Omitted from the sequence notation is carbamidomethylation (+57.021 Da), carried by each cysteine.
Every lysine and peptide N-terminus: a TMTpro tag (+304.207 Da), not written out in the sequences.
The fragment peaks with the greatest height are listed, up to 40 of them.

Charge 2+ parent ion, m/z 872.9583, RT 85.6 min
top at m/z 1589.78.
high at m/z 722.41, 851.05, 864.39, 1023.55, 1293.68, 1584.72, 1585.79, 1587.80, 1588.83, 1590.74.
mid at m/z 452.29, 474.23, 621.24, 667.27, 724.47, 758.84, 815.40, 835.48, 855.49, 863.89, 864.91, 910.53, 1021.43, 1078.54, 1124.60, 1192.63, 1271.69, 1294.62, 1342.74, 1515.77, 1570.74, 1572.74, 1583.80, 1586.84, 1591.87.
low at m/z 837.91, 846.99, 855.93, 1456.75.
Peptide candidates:
1) FTNGWITFANNR [99%]
PTMs: only the fixed ones
Elemental formula: C74[13C]7H118N20[15N]2O21
Theoretical neutral mass: 1743.9017 Da
Mass error: +0.2 ppm
Bonds covered: 11 of 11
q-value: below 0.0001
Order taken from the database: none
Peak annotations: 474.23 y4, 621.24 y5, 722.41 y6, 835.48 y7, 1021.43 y8, 1078.54 y9, 1192.63 y10, 1293.68 y11, 452.29 b1, 667.27 b3, 724.47 b4, 910.53 b5, 1023.55 b6, 1124.60 b7, 1271.69 b8, 1342.74 b9, 1456.75 b10, 1570.74 b11, 864.39 prec-H2O++, 864.91 prec-NH3++, 1294.62 y11 isotope

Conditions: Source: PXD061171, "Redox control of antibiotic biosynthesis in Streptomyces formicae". Organism(s): Streptomyces formicae. Sample conditions: material: whole-cell biomass; medium: SFM agar; time: 5 days growth. enzyme=trypsin. Setup: Orbitrap Eclipse, CID. Fragment masses are of low resolution, good to about 0.5 m/z.